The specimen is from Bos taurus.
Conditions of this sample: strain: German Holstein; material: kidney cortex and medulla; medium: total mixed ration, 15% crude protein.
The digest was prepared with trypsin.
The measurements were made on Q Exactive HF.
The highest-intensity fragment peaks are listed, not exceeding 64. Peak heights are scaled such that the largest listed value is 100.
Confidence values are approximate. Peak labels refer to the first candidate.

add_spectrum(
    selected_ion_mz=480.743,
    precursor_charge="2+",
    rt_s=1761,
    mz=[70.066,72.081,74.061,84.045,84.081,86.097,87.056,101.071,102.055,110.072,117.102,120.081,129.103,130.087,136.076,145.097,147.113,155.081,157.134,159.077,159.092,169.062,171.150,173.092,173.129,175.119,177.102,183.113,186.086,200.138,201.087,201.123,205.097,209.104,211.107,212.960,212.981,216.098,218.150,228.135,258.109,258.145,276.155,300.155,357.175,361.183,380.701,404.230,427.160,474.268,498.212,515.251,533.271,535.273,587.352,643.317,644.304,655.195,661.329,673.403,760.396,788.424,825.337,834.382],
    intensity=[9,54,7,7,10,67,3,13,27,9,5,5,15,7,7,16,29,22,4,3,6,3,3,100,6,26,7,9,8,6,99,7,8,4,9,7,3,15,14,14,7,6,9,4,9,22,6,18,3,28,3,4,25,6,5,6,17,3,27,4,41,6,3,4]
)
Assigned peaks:
- y1, 147.113
- y2, 218.150
- y3, 404.230
- y4, 533.271
- y5, 661.329
- y6, 760.396
- y6++, 380.701
- b2, 201.087
- b3, 300.155
- y1-H2O, 129.103
- y1-NH3, 130.087
- y2-H2O, 200.138
- y2-NH3, 201.123
- y5-H2O, 643.317
- y5-NH3, 644.304
- a2, 173.092
- int(VQ), 228.135
- int(QE), 258.109
- int(EVQ), 357.175
- imm V, 72.081
- imm E-H2O, 84.045
- imm K-NH3, 84.081
- imm Q, 101.071
- imm E, 102.055
- imm W, 159.092
Call: AEVQEWAK
Estimated confidence: firm
Molecular formula: C43H65N11O14
Calculated mass: 959.4712 Da
Bond coverage: 6 of 7
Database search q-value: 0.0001
Source protein: Solute carrier family 17 member 1 (SLC17A1, F1N6Z8)
Protein positions: 500-507
Neutral mass: 959.471 Da
Stretches of unproven order: A1-E2